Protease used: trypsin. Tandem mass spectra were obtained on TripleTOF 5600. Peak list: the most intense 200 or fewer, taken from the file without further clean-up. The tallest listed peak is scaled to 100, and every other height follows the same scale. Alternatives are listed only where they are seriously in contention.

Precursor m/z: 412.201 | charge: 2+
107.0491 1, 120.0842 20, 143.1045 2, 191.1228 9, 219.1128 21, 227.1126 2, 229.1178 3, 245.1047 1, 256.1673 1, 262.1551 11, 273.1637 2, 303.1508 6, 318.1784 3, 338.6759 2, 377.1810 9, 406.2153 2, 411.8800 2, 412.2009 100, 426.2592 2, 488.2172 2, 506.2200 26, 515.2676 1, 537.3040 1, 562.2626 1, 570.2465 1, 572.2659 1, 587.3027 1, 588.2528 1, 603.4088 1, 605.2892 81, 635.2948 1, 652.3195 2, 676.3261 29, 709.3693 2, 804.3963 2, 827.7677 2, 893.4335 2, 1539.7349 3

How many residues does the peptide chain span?
Number of residues: 7.

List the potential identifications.
FAVEDSR (very strong)

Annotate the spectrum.
412.2009 → precursor²⁺
605.2892 → y5
676.3261 → y6
506.2200 → y4
219.1128 → b2
262.1551 → y2
377.1810 → y3
303.1508 → y5²⁺
318.1784 → b3
229.1178 → VE internal
488.2172 → y4-H2O
588.2528 → y5-NH3
245.1047 → y4-NH3²⁺

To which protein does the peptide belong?
Tenascin-R (Tnr, Q8BYI9), residues 1244 to 1250.

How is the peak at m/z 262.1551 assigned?
Peak m/z 262.1551 -> y2: the last 2 residues (SR), charge 1+.